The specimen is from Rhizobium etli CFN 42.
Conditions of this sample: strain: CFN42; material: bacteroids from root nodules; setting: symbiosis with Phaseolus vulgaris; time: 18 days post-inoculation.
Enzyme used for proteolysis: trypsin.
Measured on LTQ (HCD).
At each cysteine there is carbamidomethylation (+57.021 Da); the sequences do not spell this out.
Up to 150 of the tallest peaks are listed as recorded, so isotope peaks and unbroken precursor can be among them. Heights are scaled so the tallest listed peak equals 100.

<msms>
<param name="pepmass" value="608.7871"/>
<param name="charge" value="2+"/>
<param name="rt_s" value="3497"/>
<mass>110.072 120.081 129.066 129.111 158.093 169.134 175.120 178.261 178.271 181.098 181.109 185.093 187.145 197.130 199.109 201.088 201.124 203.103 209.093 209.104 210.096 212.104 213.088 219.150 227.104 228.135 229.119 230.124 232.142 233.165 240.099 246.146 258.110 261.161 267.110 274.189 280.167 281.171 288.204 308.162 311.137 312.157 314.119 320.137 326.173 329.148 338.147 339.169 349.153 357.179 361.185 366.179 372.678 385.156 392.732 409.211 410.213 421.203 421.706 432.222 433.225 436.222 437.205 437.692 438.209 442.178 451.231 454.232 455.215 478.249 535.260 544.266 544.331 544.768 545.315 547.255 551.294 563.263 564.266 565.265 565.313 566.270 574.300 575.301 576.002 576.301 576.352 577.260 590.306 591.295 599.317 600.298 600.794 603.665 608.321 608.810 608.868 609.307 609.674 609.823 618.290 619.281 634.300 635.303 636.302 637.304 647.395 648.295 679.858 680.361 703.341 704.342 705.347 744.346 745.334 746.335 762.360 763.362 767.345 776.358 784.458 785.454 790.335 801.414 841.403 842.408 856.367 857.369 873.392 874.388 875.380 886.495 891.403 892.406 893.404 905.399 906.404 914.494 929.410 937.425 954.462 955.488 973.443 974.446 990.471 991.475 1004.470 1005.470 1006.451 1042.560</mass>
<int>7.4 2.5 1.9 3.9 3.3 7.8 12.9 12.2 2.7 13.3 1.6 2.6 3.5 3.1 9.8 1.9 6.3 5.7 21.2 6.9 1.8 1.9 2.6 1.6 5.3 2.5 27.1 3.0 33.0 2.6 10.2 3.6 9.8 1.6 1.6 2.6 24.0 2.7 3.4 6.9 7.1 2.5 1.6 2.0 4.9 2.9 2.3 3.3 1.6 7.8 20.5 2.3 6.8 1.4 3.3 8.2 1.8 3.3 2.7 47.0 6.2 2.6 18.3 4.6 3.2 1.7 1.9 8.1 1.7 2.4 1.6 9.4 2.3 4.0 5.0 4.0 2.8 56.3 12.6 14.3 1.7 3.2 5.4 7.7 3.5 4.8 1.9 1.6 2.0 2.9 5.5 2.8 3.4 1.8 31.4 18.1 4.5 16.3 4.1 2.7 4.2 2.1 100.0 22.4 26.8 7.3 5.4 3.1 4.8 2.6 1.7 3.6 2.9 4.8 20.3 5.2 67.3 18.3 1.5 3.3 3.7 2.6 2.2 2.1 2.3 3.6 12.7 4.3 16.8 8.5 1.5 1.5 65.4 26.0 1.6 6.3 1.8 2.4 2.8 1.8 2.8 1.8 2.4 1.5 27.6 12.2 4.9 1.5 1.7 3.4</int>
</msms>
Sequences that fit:
* EPVEQAMAEGR, 99%
Elemental formula: C49H81N15O19S
Calculated monoisotopic mass: 1215.5554 Da
Mass error: +3.5 ppm
Matched intensity: 68%
Bonds covered: 10 of 10
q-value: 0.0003
Protein match: Guanylate kinase (gmk, Q2KA85)
Position in protein: 96-106
Order not fixed by the main ion series: none
Peak annotations: 175.120 (y1), 232.142 (y2), 361.185 (y3), 432.222 (y4), 563.263 (y5), 634.300 (y6), 762.360 (y7), 891.403 (y8), 990.471 (y9), 544.266 (y10 2+), 227.104 (b2), 326.173 (b3), 455.215 (b4), 158.093 (y1-NH3), 744.346 (y7-H2O), 745.334 (y7-NH3), 372.678 (y7-H2O 2+), 873.392 (y8-H2O), 437.692 (y8-NH3 2+), 973.443 (y9-NH3), 535.260 (y10-H2O 2+), 209.093 (b2-H2O), 308.162 (b3-H2O), 437.205 (b4-H2O), 565.265 (b5-H2O), 636.302 (b6-H2O), 767.345 (b7-H2O), 199.109 (a2), 169.134 (internal PV-CO), 197.130 (internal PV), 201.088 (internal AE), 201.124 (internal VE-CO), 229.119 (internal VE), 240.099 (internal EQ-H2O), 258.110 (internal EQ), 311.137 (internal EQA-H2O), 329.148 (internal EQA), 339.169 (internal VEQ-H2O), 357.179 (internal VEQ), 454.232 (internal PVEQ), 210.096 (b2-H2O isotope), 230.124 (internal VE isotope), 433.225 (y4 isotope), 438.209 (b4-H2O isotope), 544.768 (y10 2+ isotope), 564.266 (y5 isotope), 566.270 (b5-H2O isotope), 635.303 (y6 isotope), 637.304 (b6-H2O isotope), 746.335 (y7-NH3 isotope), 763.362 (y7 isotope), 874.388 (y8-H2O isotope), 892.406 (y8 isotope), 893.404 (y8 2nd isotope), 974.446 (y9-NH3 isotope), 991.475 (y9 isotope)